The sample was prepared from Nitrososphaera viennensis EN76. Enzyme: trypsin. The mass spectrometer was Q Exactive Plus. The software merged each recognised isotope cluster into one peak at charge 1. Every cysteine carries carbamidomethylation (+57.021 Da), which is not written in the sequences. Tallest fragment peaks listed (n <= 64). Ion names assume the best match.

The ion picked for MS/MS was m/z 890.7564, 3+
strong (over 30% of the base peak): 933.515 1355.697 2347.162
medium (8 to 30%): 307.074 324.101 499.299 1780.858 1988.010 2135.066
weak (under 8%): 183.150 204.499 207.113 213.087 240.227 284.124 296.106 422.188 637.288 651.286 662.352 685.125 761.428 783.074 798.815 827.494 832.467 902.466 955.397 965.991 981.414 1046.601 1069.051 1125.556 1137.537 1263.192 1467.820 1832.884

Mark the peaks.
y5 = 499.299, y7 +VY = 761.428, y8 +A = 832.467, y9 +T = 933.515, y10 +I = 1046.601, y14 = 1467.820, y18²⁺ = 965.991, y19 +G = 1988.010, y20 +F = 2135.066, y21²⁺ +D = 1125.556, y22 +P = 2347.162, b2 +YC = 324.101, a2 = 296.106, int(PD) = 213.087

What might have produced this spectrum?
  YCPDFGQGYDRGAHITAVYPVGAR 99%

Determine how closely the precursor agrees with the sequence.
theoretical_mz=890.7554; error=+1.1 ppm.

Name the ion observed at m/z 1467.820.
m/z 1467.820 represents y14, namely the last 14 residues (RGAHITAVYPVGAR), charge 1+.

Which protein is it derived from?
Uncharacterized protein (NVIE_012550, A0A060HIZ1), residues 334 to 357.